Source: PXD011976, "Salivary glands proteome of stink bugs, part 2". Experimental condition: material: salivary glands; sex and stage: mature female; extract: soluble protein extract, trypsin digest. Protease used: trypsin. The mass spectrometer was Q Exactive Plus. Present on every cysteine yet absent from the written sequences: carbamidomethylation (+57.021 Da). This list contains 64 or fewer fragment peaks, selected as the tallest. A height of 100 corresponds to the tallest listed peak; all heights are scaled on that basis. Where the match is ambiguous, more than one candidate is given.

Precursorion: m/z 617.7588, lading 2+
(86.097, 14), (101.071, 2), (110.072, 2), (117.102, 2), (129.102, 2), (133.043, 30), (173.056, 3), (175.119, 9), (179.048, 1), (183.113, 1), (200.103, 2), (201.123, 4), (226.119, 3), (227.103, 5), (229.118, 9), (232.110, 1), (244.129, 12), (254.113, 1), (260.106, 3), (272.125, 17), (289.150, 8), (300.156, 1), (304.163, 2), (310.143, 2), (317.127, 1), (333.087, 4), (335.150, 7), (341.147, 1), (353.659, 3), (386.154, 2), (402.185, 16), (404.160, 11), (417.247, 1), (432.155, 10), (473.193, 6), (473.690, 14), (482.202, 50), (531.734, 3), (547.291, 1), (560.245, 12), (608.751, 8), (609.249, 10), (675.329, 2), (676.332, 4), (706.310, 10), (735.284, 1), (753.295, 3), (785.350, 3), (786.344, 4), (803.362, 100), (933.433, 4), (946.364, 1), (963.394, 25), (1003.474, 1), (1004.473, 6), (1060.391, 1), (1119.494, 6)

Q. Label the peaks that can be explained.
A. imm(H) (110.072), imm(C(cam)) (133.043), b2 (173.056), y1 (175.119), int. VC-CO (232.110), a3 (244.129), b3-H2O (254.113), int. VC (260.106), b3 (272.125), int. GVC (317.127), y2 (335.150), y5^2 (353.659), y6^2 (402.185), a4 (404.160), b4 (432.155), y7-H2O^2 (473.193), y7-NH3^2 (473.690), y7^2 (482.202), y8^2 (531.734), y9^2 (560.245), precursor-H2O^2 (608.751), precursor-NH3^2 (609.249), y5 (706.310), b7-H2O (735.284), b7 (753.295), y6-H2O (785.350), y6 (803.362), y7-NH3 (946.364), y7 (963.394), b9 (1060.391)

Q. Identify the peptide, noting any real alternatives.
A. N(+0.98)GVCPSHFCR [0.99]

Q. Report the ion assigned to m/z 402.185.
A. The ion y6^2 gives the peak at m/z 402.185; it corresponds to the last 6 residues (PSHFCR), charge 2+.

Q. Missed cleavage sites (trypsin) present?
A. None present.

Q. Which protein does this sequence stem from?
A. 40S ribosomal protein S19 (NEZAVI_LOCUS10062, A0A9P0MMJ7), residues 85 to 94.